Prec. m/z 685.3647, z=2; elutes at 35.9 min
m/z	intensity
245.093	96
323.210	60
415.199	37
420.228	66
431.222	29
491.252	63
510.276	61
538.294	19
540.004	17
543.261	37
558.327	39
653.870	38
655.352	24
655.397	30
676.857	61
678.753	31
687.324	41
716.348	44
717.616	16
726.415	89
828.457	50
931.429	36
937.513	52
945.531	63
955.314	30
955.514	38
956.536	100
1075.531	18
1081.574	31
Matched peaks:
245.093: b2
415.199: b4
543.261: b6
558.327: y6
676.857: parent-NH3²⁺
726.415: y8
937.513: y11-H2O
955.514: y11
Proposed peptides:
#1 M(ox)PAVGATAPPVGSAK (0.90)
PTMs: oxidation on M1 | Backbone bonds with an ion: 5 of 14 | Protein's organism: Flavobacterium johnsoniae

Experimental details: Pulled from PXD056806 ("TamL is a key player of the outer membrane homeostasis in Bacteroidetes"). Organism: Flavobacterium johnsoniae. Conditions of this sample: medium: CYE medium. Digestion: trypsin. Spectra were acquired on timsTOF Pro.